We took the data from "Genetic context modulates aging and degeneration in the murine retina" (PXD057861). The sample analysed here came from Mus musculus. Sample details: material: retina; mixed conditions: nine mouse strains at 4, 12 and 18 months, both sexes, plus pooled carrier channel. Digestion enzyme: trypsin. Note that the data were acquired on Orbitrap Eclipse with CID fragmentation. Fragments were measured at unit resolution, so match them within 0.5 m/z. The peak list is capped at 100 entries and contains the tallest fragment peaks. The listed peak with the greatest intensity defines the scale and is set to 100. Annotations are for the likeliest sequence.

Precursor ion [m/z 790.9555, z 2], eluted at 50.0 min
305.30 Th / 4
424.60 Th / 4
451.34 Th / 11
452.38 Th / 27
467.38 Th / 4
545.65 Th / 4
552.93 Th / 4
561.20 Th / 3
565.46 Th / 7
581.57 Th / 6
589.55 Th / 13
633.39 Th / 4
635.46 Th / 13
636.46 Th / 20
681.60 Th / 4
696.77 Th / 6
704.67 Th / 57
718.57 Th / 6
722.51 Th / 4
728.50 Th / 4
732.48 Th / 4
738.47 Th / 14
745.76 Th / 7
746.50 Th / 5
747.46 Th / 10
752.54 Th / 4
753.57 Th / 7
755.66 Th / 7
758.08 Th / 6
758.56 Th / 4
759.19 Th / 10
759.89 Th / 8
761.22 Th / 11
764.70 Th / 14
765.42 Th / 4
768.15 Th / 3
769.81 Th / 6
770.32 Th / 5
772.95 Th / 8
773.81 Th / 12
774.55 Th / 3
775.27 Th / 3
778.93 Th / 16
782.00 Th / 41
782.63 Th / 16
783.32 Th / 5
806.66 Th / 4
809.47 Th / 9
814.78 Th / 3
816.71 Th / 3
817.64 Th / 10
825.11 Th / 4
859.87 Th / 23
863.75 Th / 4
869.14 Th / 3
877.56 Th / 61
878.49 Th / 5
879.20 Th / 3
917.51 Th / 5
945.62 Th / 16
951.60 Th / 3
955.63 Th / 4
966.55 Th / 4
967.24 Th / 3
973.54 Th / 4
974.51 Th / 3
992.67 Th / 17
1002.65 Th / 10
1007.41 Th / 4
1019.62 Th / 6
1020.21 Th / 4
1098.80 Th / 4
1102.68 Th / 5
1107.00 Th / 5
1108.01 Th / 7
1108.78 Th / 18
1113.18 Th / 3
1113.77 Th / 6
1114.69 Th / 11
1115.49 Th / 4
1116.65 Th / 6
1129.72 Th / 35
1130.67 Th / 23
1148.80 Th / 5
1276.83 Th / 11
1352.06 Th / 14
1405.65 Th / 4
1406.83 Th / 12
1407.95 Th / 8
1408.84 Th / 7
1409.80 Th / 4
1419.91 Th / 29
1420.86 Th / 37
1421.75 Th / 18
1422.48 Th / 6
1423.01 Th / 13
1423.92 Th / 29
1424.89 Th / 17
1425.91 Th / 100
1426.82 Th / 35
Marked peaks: 451.34: y(1) | 452.38: b(1) | 565.46: y(7) 2+ | 589.55: b(2) | 636.46: y(3) | 746.50: y(4)-H2O | 747.46: y(4)-NH3 | 764.70: y(4) | 782.00: p-H2O 2+ | 817.64: b(4) | 877.56: y(5) | 878.49: y(5) M+1 | 945.62: b(5) | 992.67: y(6) | 1002.65: b(6) | 1102.68: a(7) | 1129.72: y(7)
Interpretation: (tmtpro)-FHDLQGQK(tmtpro)
Confidence: confident, 99%
Modified residues: a TMTpro tag on the N-terminus and a TMTpro tag on K8
Elemental formula: C59[13C]14H115N15[15N]4O19
Calculated mass: 1579.8968 Da
Precursor mass error: -0.2 ppm
Matched intensity: 27%
Cleavages seen: 7 of 7
Protein: Retinol dehydrogenase 12 (Rdh12, Q8BYK4)